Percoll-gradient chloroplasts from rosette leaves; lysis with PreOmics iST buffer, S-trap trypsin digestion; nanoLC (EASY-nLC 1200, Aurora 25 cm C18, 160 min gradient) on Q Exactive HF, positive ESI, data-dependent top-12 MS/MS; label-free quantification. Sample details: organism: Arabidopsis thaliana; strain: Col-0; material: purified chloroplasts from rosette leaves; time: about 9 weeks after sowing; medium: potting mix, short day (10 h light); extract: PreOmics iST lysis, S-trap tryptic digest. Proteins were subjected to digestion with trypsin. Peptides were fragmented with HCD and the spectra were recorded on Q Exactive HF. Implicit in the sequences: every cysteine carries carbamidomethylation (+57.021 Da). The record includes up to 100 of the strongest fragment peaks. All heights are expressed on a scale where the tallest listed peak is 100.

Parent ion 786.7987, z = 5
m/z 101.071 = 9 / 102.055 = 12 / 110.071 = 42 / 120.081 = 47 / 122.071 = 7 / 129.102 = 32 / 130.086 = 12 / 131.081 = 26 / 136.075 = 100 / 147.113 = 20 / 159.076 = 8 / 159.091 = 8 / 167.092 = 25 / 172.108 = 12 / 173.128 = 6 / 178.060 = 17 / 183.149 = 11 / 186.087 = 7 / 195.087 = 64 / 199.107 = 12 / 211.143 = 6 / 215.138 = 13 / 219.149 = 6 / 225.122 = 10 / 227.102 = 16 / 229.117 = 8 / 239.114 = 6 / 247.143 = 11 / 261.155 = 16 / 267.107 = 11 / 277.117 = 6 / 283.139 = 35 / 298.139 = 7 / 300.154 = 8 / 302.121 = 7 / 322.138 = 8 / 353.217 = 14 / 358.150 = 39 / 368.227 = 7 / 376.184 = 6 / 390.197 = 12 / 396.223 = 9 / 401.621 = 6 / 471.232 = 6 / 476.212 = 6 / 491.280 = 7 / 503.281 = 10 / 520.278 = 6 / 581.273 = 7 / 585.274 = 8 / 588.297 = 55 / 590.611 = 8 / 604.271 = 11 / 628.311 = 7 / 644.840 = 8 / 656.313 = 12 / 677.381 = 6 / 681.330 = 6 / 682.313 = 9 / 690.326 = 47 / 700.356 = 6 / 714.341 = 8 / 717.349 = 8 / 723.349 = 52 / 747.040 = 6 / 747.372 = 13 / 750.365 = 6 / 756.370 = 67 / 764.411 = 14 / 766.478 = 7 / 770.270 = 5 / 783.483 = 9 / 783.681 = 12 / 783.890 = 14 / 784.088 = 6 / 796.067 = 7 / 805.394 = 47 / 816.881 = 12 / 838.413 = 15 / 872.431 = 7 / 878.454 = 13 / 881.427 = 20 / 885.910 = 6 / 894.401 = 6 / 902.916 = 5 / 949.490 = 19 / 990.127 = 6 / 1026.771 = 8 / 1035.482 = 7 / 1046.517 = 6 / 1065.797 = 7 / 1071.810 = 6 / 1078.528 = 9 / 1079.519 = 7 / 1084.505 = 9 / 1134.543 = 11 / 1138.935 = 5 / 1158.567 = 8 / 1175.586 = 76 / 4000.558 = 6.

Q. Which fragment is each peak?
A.
101.071 immonium Q
102.055 immonium E
110.071 immonium H
120.081 immonium F
129.102 y1-H2O
130.086 y1-NH3
147.113 y1
183.149 int LP-CO
186.087 int AN
199.107 int PE-CO
211.143 int LP
215.138 int TI
219.149 int VF-CO
227.102 int PE
229.117 int EV
239.114 a2
247.143 int VF
267.107 b2
298.139 int PEA
300.154 int LGE
376.184 int FVE
491.280 y4
588.297 y11^2
590.611 b17^3
644.840 y12^2
677.381 y6
682.313 b7
690.326 b20^3
700.356 y13-H2O^2
723.349 b21^3
750.365 b15-H2O^2
756.370 b22^3
764.411 y7
805.394 b23^3
816.881 b16^2
838.413 b24^3
878.454 y8
881.427 b25^3
949.490 y9
1078.528 y10
1158.567 y11-NH3
1175.586 y11

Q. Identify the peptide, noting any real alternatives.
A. HEGSVATIGITDHAQDHLGEVVFVELPEANSSVSKEK
Probability: 0.98